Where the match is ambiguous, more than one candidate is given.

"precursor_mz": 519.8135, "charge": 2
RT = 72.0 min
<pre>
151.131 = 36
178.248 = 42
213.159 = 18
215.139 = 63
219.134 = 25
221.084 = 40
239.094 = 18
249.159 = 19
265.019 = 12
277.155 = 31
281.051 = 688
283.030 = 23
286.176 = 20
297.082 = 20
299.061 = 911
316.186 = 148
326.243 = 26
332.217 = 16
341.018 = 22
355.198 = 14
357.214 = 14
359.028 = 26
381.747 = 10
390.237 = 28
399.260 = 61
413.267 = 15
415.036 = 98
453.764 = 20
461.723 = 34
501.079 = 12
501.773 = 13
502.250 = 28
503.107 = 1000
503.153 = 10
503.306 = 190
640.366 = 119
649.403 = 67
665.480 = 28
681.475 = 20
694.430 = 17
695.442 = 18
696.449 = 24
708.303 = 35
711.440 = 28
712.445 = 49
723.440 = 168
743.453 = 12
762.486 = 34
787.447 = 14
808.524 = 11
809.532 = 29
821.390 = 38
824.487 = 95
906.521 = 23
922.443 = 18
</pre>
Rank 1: TLALPAGVTPV
ID confidence: 90%
Theoretical neutral mass: 1037.6121 Da; Mass error: +0.3 ppm; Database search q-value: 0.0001; Protein: Transcription initiation factor IIA subunit 1 (GTF2A1, P52655); Location: 142-152; Protein's organism: Homo sapiens
Matched peaks: b8 723.440, y3 316.186, y7 640.366, b9 824.487, b2 215.139, b4 399.260, b3 286.176, a8 695.442

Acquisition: The sample comes from Homo sapiens. Sample conditions: material: CD34-enriched hematopoietic progenitor cells from mobilized blood; clinical group: benign (no hematological malignancy); extract: HLA class I peptides (W6/32 immunoaffinity); method: nano-LC-MS/MS, Orbitrap Fusion Lumos, CID, positive. The workflow contained no protease digestion step. Spectra were acquired by CID fragmentation.